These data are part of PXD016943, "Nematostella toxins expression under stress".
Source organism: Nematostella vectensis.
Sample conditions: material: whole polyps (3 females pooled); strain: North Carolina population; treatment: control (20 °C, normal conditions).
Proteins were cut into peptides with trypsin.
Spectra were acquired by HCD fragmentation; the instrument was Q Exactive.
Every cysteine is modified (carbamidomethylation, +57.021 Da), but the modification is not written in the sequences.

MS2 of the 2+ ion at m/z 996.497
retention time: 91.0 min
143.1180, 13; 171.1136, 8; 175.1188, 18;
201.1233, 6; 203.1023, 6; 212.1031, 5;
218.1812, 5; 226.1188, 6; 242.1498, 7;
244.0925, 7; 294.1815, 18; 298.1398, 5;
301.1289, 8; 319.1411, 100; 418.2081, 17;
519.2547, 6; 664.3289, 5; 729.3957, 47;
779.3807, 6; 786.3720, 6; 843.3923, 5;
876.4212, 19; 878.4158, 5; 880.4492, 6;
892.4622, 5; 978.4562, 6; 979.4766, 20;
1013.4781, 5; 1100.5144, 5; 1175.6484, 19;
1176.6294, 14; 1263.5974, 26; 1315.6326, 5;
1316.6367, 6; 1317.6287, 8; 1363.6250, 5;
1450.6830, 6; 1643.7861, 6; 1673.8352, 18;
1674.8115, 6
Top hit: GIAGDKDENISYPLTVHY, 0.99
Elemental formula: C89H134N22O30 | Theoretical neutral mass: 1990.9636 Da | Share of listed intensity explained: 65% | Protein match: Density-regulated protein (NEMVEDRAFT_v1g185620, A7S4N9) | Observed mass: 1990.979 Da | Cleavage: one end was not made by the enzyme | Order not fixed by the main ion series: G1-I2, G4-K6, D7-E8, N9-I10, P13-L14, H17-Y18
Explained peaks: {"319.14": "y2", "729.40": "y6", "1263.60": "b12", "979.48": "y8", "1673.84": "b16", "418.21": "y3", "143.12": "a2", "301.13": "y2-H2O", "171.11": "b2", "1317.63": "y11-H2O", "242.15": "b3", "244.09": "internal-EN", "201.12": "internal-IS", "1450.68": "y12", "786.37": "b8", "519.25": "y4", "779.38": "b15-NH3++", "1013.48": "b10", "892.46": "y7", "1100.51": "b11"}